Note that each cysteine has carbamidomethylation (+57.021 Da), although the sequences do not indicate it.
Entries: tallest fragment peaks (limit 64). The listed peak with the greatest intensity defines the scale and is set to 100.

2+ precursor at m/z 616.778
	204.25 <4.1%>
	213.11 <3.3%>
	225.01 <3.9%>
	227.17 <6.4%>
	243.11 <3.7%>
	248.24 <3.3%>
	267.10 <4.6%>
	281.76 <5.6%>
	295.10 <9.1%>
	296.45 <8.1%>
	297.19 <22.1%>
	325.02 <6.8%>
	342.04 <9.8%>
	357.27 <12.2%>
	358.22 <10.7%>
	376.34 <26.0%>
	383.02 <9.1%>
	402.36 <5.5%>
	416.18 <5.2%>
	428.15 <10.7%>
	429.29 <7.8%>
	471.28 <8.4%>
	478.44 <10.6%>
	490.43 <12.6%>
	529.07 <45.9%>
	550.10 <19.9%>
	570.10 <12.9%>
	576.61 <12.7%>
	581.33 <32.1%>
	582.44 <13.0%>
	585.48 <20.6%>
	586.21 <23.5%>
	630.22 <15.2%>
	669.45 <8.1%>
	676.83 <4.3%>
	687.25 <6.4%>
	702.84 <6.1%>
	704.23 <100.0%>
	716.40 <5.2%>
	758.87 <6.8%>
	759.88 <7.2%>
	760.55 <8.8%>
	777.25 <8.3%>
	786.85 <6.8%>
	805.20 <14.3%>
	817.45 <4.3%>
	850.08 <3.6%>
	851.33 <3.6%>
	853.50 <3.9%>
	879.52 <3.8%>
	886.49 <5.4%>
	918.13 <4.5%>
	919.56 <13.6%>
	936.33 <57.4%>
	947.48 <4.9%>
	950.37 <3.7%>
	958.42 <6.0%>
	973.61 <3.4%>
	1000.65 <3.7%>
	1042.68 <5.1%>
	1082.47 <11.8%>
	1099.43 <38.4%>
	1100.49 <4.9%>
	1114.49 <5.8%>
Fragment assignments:
704.23,b6
936.33,b8
529.07,y4
1099.43,b9
586.21,b5-17
297.19,y2
630.22,y5
805.20,b7
1082.47,b9-17
428.15,a4 or y3
342.04,b3
777.25,y6
325.02,b3-17
687.25,b6-17
1100.49,b9 isotope
213.11,b2
Likeliest peptide: LVENFTTMYD (prob. 0.99)
Formula: C55H81N11O19S
Calculated mass: 1231.5431 Da
Intensity explained: 49%
Bond coverage: 8 of 9
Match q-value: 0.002
Protein: Large ribosomal subunit protein uL1 (rplA, Q06797)
Location: 185-194
Protein's organism: Bacillus subtilis
Measured neutral mass: 1231.541 Da

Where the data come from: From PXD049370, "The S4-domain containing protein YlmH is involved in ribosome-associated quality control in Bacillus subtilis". The sample analysed here came from Bacillus subtilis subsp. subtilis str. 168. The sample: strain: 168; material: cells; medium: LB; extract: anti-FLAG affinity pull-down, in-gel tryptic digest. Protease for the digest: trypsin. The data come from Q Exactive Plus. Fragment tolerance: 0.5 m/z.